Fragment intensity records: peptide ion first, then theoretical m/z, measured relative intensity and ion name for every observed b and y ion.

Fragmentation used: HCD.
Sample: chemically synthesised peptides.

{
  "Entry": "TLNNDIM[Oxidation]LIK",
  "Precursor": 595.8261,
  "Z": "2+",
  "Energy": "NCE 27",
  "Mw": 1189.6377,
  "peak_list": [[147.1128,0.20,"y1"],[215.1390,0.45,"b2"],[260.1969,0.07,"y2"],[329.1819,0.04,"b3"],[373.2809,0.07,"y3"],[443.2249,0.01,"b4"],[488.7602,0.12,"y8^2+"],[520.3163,0.11,"y4"],[545.3022,0.08,"y9^2+"],[558.2518,0.03,"b5"],[633.4004,0.13,"y5"],[748.4274,0.13,"y6"],[862.4703,0.23,"y7"],[931.4553,0.01,"b8"],[976.5132,1.00,"y8"],[1089.5973,0.01,"y9"]]
}

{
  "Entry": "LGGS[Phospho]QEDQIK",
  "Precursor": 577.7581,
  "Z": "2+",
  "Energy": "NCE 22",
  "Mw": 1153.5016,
  "peak_list": [[147.1128,0.52,"y1"],[171.1128,0.35,"b2"],[228.1343,0.23,"b3"],[260.1969,0.33,"y2"],[388.2554,0.20,"y3"],[395.1326,0.10,"b4"],[492.7053,0.16,"y8^2+"],[503.2824,0.40,"y4"],[521.2161,0.32,"y9^2+"],[632.3250,0.28,"y5"],[760.3835,0.28,"y6"],[767.2607,0.17,"b7"],[984.4034,0.29,"y8"],[1008.4034,0.23,"b9"],[1041.4248,1.00,"y9"]]
}

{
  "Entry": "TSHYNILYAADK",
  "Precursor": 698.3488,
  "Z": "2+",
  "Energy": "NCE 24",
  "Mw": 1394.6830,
  "peak_list": [[147.1128,0.06,"y1"],[189.0870,0.02,"b2"],[262.1397,0.08,"y2"],[326.1459,0.17,"b3"],[333.1768,0.06,"y3"],[404.2140,0.08,"y4"],[489.2092,0.08,"b4"],[532.2640,0.01,"b9^2+"],[567.2773,0.08,"y5"],[603.2521,0.04,"b5"],[604.3090,1.00,"y10^2+"],[647.8250,0.13,"y11^2+"],[680.3614,0.10,"y6"],[716.3362,0.07,"b6"],[793.4454,0.04,"y7"],[829.4203,0.06,"b7"],[907.4883,0.16,"y8"],[992.4836,0.04,"b8"],[1063.5208,0.03,"b9"],[1070.5516,0.23,"y9"],[1134.5579,0.03,"b10"],[1207.6106,0.03,"y10"],[1249.5848,0.03,"b11"]]
}

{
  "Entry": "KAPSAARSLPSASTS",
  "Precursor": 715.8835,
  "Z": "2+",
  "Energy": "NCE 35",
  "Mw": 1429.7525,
  "peak_list": [[106.0499,0.04,"y1"],[200.1394,0.41,"b2"],[207.0975,0.48,"y2"],[294.1296,0.09,"y3"],[441.7614,0.07,"b9^2+"],[490.2878,0.04,"b10^2+"],[533.8038,0.07,"b11^2+"],[549.2515,0.43,"y6"],[569.3224,0.13,"b12^2+"],[612.8384,0.15,"b13^2+"],[616.3175,0.26,"y13^2+"],[663.3622,0.09,"b14^2+"],[682.3995,0.02,"b7"],[769.4315,0.07,"b8"],[882.5156,0.24,"b9"],[905.4687,0.04,"y9"],[976.5058,0.09,"y10"],[1047.5430,0.11,"y11"],[1066.6003,0.02,"b11"],[1134.5750,0.17,"y12"],[1137.6375,0.09,"b12"],[1224.6696,0.04,"b13"],[1231.6277,1.00,"y13"],[1302.6648,0.24,"y14"]]
}

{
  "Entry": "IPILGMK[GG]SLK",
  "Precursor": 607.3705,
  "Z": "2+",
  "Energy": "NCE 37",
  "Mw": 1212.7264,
  "peak_list": [[147.1128,0.18,"y1"],[211.1441,0.56,"b2"],[260.1969,0.06,"y2"],[324.2282,0.16,"b3"],[347.2289,0.07,"y3"],[550.8284,0.20,"y9^2+"],[589.3668,0.14,"y4"],[720.4073,0.07,"y5"],[777.4287,0.62,"y6"],[890.5128,1.00,"y7"],[954.5441,0.04,"b8"],[1003.5969,0.36,"y8"],[1100.6497,0.13,"y9"]]
}

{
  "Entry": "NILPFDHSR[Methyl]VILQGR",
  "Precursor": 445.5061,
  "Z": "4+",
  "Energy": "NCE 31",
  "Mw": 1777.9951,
  "peak_list": [[175.1190,0.03,"y1"],[228.1343,0.06,"b2"],[232.1404,0.03,"y2"],[360.1990,0.07,"y3"],[360.5526,0.04,"y9^3+"],[447.9177,0.07,"y11^3+"],[471.7958,0.15,"y8^2+"],[473.2831,0.07,"y4"],[480.2686,1.00,"y12^3+"],[517.9633,0.06,"y13^3+"],[540.3253,0.42,"y9^2+"],[586.3671,0.03,"y5"],[597.8387,0.46,"y10^2+"],[671.3729,0.77,"y11^2+"],[685.4355,0.03,"y6"],[719.8993,0.37,"y12^2+"]]
}

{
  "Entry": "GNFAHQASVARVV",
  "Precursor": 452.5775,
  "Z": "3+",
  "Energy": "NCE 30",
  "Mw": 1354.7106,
  "peak_list": [[118.0863,0.05,"y1"],[172.0717,0.33,"b2"],[217.1547,0.02,"y2"],[272.1843,0.04,"y5^2+"],[319.1401,0.05,"b3"],[373.2558,0.11,"y3"],[444.2929,1.00,"y4"],[483.7776,0.48,"y9^2+"],[519.2961,0.24,"y10^2+"],[527.2361,0.05,"b5"],[543.3613,0.49,"y5"],[592.8304,0.33,"y11^2+"],[630.3933,0.46,"y6"],[701.4304,0.33,"y7"],[726.3318,0.02,"b7"],[813.3638,0.02,"b8"],[829.4890,0.34,"y8"],[966.5479,0.02,"y9"]]
}

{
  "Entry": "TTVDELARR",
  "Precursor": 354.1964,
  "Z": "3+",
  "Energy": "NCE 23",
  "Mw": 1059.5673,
  "peak_list": [[203.1026,0.08,"b2"],[258.1743,0.02,"y4^2+"],[322.6956,0.10,"y5^2+"],[380.2090,0.18,"y6^2+"],[429.7432,1.00,"y7^2+"],[480.2671,0.50,"y8^2+"]]
}

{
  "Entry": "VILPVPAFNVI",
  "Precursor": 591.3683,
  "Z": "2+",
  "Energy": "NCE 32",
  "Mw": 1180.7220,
  "peak_list": [[132.1019,0.36,"y1"],[213.1598,1.00,"b2"],[231.1703,0.30,"y2"],[326.2438,0.23,"b3"],[423.2966,0.13,"b4"],[522.3650,0.13,"b5"],[660.3715,0.45,"y6"],[690.4549,0.08,"b7"],[837.5233,0.15,"b8"],[856.4927,0.08,"y8"],[951.5662,0.16,"b9"]]
}

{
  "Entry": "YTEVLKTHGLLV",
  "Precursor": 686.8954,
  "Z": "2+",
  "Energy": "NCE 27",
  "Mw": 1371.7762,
  "peak_list": [[231.1703,0.30,"y2"],[265.1183,0.44,"b2"],[394.1609,0.41,"b3"],[493.2293,0.32,"b4"],[515.2719,0.27,"b9^2+"],[538.3348,0.08,"y5"],[554.8398,0.30,"y10^2+"],[571.8138,0.72,"b10^2+"],[605.3637,0.28,"y11^2+"],[606.3134,0.08,"b5"],[628.3559,1.00,"b11^2+"],[639.3824,0.15,"y6"],[767.4774,0.35,"y7"],[880.5615,0.61,"y8"],[972.5149,0.17,"b8"],[979.6299,0.31,"y9"],[1108.6725,0.39,"y10"],[1142.6205,0.30,"b10"]]
}

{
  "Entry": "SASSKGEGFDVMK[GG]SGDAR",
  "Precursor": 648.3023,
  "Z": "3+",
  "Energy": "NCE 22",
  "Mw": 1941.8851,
  "peak_list": [[159.0764,0.18,"b2"],[175.1190,0.08,"y1"],[246.1084,0.04,"b3"],[246.1561,0.79,"y2"],[374.1908,0.46,"y6^2+"],[418.2045,0.31,"y4"],[439.7111,0.55,"y7^2+"],[483.7118,0.24,"b10^2+"],[489.2453,0.53,"y8^2+"],[505.2365,1.00,"y5"],[533.2460,0.16,"b11^2+"],[546.7587,0.07,"y9^2+"],[598.7662,0.04,"b12^2+"],[620.2930,0.08,"y10^2+"],[647.2995,0.14,"b7"],[704.3210,0.07,"b8"],[719.8352,0.59,"b13^2+"],[741.8357,0.20,"y13^2+"],[747.3744,0.74,"y6"],[763.3512,0.27,"b14^2+"],[805.8832,0.08,"y14^2+"],[849.3754,0.98,"b16^2+"],[851.3893,0.16,"b9"],[878.4149,0.61,"y7"],[884.8940,0.08,"b17^2+"],[892.9152,0.35,"y16^2+"],[966.4163,0.72,"b10"],[977.4833,0.12,"y8"],[1065.4847,0.49,"b11"],[1092.5103,0.05,"y9"],[1196.5253,0.24,"b12"]]
}